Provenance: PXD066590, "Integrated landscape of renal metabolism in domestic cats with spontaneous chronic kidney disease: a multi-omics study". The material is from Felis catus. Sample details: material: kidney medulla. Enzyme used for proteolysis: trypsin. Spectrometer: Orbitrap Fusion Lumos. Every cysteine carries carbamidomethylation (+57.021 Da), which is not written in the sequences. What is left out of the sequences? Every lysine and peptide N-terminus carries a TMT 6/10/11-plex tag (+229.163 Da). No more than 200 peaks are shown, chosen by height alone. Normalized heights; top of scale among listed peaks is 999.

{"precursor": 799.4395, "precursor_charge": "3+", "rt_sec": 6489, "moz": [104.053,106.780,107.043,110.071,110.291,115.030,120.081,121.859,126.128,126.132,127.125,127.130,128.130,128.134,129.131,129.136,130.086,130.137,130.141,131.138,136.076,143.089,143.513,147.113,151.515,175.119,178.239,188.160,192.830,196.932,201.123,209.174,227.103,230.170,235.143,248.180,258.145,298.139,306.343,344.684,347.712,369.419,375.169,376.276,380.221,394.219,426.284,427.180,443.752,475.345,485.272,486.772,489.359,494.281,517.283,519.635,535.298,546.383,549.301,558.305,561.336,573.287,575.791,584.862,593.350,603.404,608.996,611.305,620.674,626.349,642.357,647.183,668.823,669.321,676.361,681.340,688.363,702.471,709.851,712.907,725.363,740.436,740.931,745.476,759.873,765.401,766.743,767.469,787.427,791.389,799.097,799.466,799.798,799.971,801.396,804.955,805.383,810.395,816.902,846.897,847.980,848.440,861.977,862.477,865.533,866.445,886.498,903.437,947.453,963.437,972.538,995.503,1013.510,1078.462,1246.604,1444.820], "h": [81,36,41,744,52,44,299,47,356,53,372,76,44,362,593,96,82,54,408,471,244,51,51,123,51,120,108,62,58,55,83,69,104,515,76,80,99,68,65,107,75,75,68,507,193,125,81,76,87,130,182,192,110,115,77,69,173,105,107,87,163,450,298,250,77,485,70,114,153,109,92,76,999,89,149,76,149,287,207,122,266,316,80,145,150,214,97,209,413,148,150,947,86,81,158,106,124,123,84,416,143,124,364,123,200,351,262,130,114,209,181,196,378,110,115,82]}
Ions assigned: H immonium = 110.07, reporter = 129.13, intact tag = 230.17, y1 = 376.28, y4 = 603.40, reporter = 131.14, b5 = 787.43, reporter = 130.14, reporter = 127.13, reporter = 128.13, reporter = 126.13, y5 = 702.47, b6 = 886.50, Y immonium = 136.08, b11++ = 709.85, y6 = 865.53, b7-H2O++ = 485.27, b4 = 688.36, y2 = 475.35, b5++ = 394.22, b7++ = 494.28, b4++ = 344.68, b8-H2O++ = 549.30, y3 = 546.38, reporter = 129.14, b8++ = 558.31, b6++ = 443.75, M immonium = 104.05, reporter = 127.13, b10++ = 681.34, reporter = 130.14, reporter = 126.13, reporter = 128.13
Proposed peptide: HTGYVVTQMDGLYVGAVK (99%)
Calculated mass: 2395.2975 Da; Error: -0.4 ppm; Bonds covered: 13 of 17; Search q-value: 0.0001; Protein: Phospholipase B-like (PLBD1, A0ABI7ZFE1); Position in protein: 179-196; Residues the ladder does not order: H1-Y4, M9-D10